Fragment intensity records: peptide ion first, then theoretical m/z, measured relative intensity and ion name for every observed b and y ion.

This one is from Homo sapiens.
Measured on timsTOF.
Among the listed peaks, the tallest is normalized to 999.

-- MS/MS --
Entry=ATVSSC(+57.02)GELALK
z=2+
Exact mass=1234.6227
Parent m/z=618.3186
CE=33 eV
mz           Relative     assignment
======================================
331.234      495          y3
359.193      284          b4
444.318      280          y4
573.361      88           y5
606.255      249          b6
630.382      214          y6
790.413      192          y7
877.445      356          y8
964.477      999          y9
1063.545     432          y10
1089.525     183          b11

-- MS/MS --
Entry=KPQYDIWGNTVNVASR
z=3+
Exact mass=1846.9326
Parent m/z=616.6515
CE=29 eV
mz           Relative     assignment
======================================
262.151      664          y2
333.188      999          y3
354.214      611          b3
373.711      135          y7(2+)
432.257      494          y4
466.237      405          b7(2+)
494.748      353          b8(2+)
517.277      264          b4
546.299      893          y5
552.283      364          y10(2+)
602.293      594          b10(2+)
632.304      652          b5
645.368      306          y6
651.828      447          b11(2+)
745.388      270          b6
746.416      676          y7
860.426      494          y15(2+)
860.458      282          y8
917.480      405          y9
931.467      170          b7
988.489      353          b8
1102.532     376          b9
1103.559     364          y10
1203.579     147          b10

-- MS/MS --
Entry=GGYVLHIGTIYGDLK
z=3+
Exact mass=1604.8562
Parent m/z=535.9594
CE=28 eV
mz           Relative     assignment
======================================
260.197      239          y2
278.114      409          b3
375.224      176          y3
432.245      901          y4
490.266      225          b5
558.806      820          y10(2+)
595.309      699          y5
615.348      590          y11(2+)
627.325      121          b6
664.882      999          y12(2+)
708.393      559          y6
740.409      95           b7
746.414      187          y13(2+)
797.430      420          b8
809.440      138          y7
866.462      161          y8
898.478      253          b9
979.546      380          y9
1011.562     184          b10
1116.605     271          y10